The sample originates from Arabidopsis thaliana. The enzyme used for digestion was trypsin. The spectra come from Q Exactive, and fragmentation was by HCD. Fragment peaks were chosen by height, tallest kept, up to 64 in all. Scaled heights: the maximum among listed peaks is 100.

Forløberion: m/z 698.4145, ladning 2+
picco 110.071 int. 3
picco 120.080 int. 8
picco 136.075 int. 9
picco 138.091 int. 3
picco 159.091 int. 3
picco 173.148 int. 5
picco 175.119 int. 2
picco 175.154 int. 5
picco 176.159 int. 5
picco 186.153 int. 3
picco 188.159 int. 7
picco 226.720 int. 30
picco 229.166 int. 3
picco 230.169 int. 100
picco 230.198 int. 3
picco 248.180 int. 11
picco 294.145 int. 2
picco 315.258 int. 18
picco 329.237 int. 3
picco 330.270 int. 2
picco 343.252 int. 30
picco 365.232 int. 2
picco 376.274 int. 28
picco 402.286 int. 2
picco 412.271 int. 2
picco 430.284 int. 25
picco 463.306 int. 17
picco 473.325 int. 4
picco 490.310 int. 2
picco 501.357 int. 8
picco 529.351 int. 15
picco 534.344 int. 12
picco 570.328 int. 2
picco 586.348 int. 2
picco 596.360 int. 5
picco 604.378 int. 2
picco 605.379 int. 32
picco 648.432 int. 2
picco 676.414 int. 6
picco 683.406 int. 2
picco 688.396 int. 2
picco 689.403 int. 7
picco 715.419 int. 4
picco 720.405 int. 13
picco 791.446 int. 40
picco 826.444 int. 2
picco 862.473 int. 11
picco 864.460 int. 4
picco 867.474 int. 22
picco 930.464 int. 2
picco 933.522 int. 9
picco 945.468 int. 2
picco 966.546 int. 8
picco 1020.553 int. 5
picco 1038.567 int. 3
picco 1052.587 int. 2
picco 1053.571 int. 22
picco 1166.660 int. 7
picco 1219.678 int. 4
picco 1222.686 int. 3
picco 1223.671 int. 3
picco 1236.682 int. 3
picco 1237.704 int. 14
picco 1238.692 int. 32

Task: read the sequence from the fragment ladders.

Precursor record: m/z 698.4145 | charge 2+ | neutral mass 1394.814 Da.

y series (read from the C-terminus; start 19.018, water plus a proton):
y1 376.274: +357.256 = K(+229.16)
y2 463.306: +87.032 = S
y3 534.344: +71.038 = A
y4 605.379: +71.035 = A
y5 720.405: +115.026 = D
y6 867.474: +147.069 = F
y7 966.546: +99.072 = V
y8 1053.571: +87.025 = S
Subtract the last y ion from the whole peptide (MH+): 342.25 = L/I with the terminal +229.16

The b series is read from the N-terminus and starts from a proton (1.007):
b1 343.252: +342.245 = L/I with the terminal +229.16
b2 430.284: +87.032 = S
b3 529.351: +99.067 = V
b4 676.414: +147.063 = F
b5 791.446: +115.032 = D
b7 933.522: +142.076 = a gap consistent with A + A
b8 1020.553: +87.031 = S
From the last b ion to the whole peptide (MH+, less water): 357.26 = K(+229.16)

The peptide that matches is (+229.16)-LSVFDAASK(+229.16), with a calculated mass of 1394.818 Da. Caveat: nothing in these steps tells L from I.

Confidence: very high
Annotated peaks:
230.17 tag ion
791.45 b(5)
605.38 y(4)
343.25 b(1)
376.27 y(1)
430.28 b(2)
1053.57 y(8)
867.47 y(6)
315.26 a(1)
463.31 y(2)
529.35 b(3)
720.41 y(5)
534.34 y(3)
933.52 b(7)
120.08 Imm-F
966.55 y(7)
501.36 a(3)
689.40 prec-H2O++
676.41 b(4)
1020.55 b(8)
402.29 a(2)
648.43 a(4)
412.27 b(2)-H2O